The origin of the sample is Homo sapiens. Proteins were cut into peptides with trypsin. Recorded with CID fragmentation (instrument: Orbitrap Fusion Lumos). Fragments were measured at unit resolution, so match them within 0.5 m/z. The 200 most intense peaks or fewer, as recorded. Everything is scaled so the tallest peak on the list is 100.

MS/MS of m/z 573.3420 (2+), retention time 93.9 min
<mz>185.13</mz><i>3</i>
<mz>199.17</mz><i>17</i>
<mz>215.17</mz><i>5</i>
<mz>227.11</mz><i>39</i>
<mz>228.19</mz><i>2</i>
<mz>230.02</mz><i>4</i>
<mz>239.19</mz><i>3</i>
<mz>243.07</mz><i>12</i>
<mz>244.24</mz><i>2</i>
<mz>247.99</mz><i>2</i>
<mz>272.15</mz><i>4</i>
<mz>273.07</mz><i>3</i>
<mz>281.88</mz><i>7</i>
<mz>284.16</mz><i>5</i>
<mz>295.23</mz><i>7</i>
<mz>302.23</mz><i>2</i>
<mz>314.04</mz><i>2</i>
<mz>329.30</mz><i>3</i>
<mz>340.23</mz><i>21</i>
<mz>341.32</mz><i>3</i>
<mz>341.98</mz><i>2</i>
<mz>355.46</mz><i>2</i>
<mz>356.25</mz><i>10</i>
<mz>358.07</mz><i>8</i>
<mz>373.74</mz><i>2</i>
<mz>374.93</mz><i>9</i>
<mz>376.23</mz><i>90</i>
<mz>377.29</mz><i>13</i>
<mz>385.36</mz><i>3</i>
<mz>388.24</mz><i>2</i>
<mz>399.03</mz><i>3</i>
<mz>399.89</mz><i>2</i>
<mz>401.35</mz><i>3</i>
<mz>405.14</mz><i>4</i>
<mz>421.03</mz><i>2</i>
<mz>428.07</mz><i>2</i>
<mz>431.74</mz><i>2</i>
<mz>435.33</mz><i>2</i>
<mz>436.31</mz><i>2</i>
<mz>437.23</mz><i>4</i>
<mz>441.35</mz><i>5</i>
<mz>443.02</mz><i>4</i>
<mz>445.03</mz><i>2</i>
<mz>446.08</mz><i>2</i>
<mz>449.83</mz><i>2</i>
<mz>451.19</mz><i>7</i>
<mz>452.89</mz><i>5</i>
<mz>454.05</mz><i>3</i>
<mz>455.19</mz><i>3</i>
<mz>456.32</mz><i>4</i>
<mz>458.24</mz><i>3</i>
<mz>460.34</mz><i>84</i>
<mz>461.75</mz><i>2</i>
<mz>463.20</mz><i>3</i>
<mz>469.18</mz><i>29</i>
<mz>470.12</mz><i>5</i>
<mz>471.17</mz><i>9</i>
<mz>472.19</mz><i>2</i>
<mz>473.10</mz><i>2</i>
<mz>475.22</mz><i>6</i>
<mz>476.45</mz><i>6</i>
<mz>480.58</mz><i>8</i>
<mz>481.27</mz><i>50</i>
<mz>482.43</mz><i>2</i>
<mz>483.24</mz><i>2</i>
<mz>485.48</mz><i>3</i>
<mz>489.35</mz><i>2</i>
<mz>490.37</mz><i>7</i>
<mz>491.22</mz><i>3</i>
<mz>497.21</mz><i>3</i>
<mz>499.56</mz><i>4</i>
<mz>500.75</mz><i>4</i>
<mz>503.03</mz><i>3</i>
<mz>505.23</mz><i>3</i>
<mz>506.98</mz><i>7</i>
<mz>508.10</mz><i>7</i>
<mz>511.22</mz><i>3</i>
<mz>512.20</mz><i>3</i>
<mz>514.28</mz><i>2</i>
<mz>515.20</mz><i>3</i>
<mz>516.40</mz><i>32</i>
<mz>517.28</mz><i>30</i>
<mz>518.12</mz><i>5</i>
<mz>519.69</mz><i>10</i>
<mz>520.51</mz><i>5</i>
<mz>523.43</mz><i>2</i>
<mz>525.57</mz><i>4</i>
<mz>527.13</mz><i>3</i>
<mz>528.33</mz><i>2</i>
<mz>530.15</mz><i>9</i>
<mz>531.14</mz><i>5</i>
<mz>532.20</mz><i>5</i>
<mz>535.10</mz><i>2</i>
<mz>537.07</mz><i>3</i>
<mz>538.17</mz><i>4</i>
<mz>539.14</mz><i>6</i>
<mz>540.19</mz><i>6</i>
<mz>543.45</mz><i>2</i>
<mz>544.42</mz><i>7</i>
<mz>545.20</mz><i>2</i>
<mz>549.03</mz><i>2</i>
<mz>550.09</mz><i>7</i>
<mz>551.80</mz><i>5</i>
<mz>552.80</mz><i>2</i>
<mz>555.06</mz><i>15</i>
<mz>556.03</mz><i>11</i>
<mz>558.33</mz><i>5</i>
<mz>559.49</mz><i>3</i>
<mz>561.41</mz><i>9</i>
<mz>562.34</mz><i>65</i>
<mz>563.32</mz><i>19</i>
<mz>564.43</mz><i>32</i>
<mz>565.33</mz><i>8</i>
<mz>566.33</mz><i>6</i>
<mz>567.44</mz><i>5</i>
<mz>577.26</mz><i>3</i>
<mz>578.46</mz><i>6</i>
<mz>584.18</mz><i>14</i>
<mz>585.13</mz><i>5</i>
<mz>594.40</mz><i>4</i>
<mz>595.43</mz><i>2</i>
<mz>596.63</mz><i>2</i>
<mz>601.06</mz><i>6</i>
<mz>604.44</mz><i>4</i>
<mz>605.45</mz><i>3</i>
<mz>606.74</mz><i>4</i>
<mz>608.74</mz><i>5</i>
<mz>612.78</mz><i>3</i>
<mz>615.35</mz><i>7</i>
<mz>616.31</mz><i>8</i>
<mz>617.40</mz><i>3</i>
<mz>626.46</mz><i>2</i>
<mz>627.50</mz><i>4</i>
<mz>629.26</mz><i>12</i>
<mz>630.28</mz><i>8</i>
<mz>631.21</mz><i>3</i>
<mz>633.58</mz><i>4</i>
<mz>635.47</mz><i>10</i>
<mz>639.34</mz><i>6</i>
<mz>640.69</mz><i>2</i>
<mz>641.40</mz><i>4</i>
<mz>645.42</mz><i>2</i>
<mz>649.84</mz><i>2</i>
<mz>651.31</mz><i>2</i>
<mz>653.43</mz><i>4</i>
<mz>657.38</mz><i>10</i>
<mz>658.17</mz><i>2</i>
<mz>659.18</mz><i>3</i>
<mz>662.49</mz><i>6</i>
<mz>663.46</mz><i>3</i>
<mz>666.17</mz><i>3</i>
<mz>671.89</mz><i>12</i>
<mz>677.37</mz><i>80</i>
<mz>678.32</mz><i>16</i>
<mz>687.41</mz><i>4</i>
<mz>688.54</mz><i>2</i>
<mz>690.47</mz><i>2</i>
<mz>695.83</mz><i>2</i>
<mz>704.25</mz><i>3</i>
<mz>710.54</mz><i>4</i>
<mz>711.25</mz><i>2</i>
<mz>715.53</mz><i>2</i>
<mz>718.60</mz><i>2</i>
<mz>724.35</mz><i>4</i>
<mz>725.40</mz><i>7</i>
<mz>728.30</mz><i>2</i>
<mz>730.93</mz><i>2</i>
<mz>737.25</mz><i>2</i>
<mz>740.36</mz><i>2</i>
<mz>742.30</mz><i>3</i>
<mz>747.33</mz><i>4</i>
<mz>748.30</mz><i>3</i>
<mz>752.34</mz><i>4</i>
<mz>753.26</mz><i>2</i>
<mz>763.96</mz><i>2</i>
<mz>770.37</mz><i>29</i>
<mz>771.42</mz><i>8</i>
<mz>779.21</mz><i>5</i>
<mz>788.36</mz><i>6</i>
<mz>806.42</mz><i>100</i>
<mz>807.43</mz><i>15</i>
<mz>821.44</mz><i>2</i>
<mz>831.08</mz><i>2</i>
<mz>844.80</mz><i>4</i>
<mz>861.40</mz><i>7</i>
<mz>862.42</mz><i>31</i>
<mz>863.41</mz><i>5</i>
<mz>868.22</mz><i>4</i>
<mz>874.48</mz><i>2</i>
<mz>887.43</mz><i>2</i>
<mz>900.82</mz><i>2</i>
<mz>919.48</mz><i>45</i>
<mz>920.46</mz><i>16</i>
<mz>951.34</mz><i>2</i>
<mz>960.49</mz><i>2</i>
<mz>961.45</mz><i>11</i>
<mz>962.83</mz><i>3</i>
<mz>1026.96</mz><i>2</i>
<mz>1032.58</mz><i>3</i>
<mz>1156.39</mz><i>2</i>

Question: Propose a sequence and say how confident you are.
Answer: ILIEDWK(tmt)
Conf.: secure, 99%

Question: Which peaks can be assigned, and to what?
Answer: 376.23 y1, 562.34 y2, 677.37 y3, 806.42 y4, 919.48 y5, 460.34 y5^2, 1032.58 y6, 227.11 b2, 340.23 b3, 469.18 b4, 584.18 b5, 770.37 b6, 788.36 y4-H2O, 752.34 b6-H2O, 199.17 a2, 564.43 precursor-H2O^2, 377.29 y1 iso1, 470.12 b4 iso1, 563.32 y2 iso1, 585.13 b5 iso1, 678.32 y3 iso1, 753.26 b6-H2O iso1, 771.42 b6 iso1, 807.43 y4 iso1, 920.46 y5 iso1

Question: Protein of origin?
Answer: Glucosidase 2 subunit beta (PRKCSH, P14314), residues 143 to 149.

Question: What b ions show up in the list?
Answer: b2, b3, b4, b5 and b6.